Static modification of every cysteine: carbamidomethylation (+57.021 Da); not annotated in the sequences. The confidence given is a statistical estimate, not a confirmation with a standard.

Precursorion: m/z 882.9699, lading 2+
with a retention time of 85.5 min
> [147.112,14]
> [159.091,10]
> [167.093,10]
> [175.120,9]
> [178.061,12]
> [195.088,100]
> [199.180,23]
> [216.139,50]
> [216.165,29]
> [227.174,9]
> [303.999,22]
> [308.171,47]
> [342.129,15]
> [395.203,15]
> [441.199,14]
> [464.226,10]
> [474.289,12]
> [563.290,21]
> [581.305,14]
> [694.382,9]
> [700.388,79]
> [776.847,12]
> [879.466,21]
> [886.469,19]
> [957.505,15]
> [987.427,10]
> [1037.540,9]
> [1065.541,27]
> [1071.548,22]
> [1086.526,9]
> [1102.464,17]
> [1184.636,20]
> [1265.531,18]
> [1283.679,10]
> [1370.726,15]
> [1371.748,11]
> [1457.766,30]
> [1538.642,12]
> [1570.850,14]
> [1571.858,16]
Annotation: 147.112 (y1) | 159.091 (immonium W) | 167.093 (a2) | 195.088 (b2) | 308.171 (b3) | 342.129 (PED internal) | 395.203 (b4) | 441.199 (PEDV internal) | 464.226 (b5-H2O) | 474.289 (y4) | 563.290 (b6-H2O) | 581.305 (b6) | 694.382 (b7) | 700.388 (y6) | 879.466 (b9) | 886.469 (y7) | 957.505 (y8) | 1065.541 (b10) | 1071.548 (y9) | 1184.636 (y10) | 1370.726 (y12) | 1457.766 (y13) | 1570.850 (y14) | 1571.858 (y14 13C)
Suggested sequence: GHISSVLNAWPEDVIK
Conf.: 99%
PTMs: none
Share of listed intensity explained: 69%
Bond coverage: 10 of 15
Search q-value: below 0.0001

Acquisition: The sample was sourced from Bos taurus. Sample details: material: testes parenchyma. Cleavage enzyme: trypsin. Tandem mass spectra were obtained on Q Exactive by means of HCD fragmentation.